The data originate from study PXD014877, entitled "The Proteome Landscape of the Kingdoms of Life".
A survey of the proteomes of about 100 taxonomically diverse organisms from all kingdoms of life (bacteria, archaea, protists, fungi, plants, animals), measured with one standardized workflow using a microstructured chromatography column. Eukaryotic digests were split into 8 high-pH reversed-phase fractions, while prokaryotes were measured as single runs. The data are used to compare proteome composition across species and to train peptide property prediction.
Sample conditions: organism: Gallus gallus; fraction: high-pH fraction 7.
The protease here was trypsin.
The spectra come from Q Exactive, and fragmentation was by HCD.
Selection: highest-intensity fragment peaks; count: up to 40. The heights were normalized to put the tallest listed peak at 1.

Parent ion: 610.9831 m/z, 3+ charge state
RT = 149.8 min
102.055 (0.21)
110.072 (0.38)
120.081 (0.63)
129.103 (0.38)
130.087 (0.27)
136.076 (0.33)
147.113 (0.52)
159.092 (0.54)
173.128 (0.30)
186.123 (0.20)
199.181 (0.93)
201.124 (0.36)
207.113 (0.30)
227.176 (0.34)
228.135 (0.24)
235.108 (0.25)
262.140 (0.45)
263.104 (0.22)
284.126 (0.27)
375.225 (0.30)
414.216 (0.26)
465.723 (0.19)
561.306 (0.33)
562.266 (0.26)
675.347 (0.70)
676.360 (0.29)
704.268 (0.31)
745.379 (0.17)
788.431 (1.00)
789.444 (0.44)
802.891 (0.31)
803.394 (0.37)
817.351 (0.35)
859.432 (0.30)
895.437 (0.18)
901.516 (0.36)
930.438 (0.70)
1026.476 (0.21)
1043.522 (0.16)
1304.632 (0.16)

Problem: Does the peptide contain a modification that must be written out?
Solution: Yes. Modification(s): carbamidomethylation on K4 and carbamidomethylation on C5.

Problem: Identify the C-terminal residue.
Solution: That is lysine (K).

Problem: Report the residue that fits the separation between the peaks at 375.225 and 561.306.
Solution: The residue mass of tryptophan (W) is 186.079, which matches the gap of 186.081.

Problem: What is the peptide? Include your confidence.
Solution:
1. ILDK(+57.02)C(+57.02)NEIINWLDK - 85%

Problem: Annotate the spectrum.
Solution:
- y1, 147.11
- y2, 262.14
- y3, 375.23
- y4, 561.31
- y5, 675.35
- y6, 788.43
- y7, 901.52
- y10, 1304.63
- y11^2, 745.38
- y12^2, 802.89
- y13^2, 859.43
- b2, 227.18
- b7, 930.44
- b7^2, 465.72
- b8, 1043.52
- y1-18, 129.10
- y1-17, 130.09
- a2, 199.18
- internal-IN, 228.14
- internal-INW, 414.22
- E immonium, 102.06
- W immonium, 159.09
- y12^2 M+1, 803.39

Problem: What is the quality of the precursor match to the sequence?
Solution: A theoretical m/z of 610.9855 puts the error at -3.9 ppm.